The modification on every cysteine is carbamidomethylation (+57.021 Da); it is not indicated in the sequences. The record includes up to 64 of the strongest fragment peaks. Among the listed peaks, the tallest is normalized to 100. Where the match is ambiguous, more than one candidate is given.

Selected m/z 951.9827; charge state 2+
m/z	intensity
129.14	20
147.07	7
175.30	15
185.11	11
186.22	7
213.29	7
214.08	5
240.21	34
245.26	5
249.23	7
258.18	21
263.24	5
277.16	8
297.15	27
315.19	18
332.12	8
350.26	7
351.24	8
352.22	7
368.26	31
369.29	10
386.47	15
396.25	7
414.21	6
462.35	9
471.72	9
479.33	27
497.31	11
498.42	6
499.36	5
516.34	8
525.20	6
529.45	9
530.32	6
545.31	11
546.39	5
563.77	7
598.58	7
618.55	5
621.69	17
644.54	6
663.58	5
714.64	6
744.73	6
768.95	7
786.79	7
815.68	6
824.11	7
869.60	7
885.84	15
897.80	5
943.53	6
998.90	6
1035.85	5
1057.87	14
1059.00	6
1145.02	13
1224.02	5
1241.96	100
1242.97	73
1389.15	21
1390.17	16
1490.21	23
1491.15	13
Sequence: EQGVTFPSGDVQEQLIR, 99%
Calculated mass: 1901.9483 Da | Intensity explained: 54% | Bonds covered: 10 of 16 | Residues the ladder does not order: E1-Q2, G9-D10, Q12-I16
What each peak is:
175.30	y1
240.21	b2-18
258.18	b2
315.19	b3
386.47	a4
529.45	y4 or y9^2
621.69	y11^2
644.54	b6-18
786.79	y6
885.84	y7
1057.87	y9
1059.00	y9 iso1
1145.02	y10
1224.02	y11-18
1241.96	y11
1242.97	y11 iso1
1389.15	y12
1390.17	y12 iso1
1490.21	y13
1491.15	y13 iso1

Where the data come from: Sample source (organism): Sus scrofa domesticus. The sample: strain: Yorkshire; material: seminal plasma extracellular vesicles; extract: ultracentrifugation-isolated vesicles, urea lysis, FASP trypsin digest. Proteolysis was carried out with trypsin. Mass spectrometer: Orbitrap Fusion. Fragmentation method: HCD. Expect fragment mass errors of up to 0.5 m/z.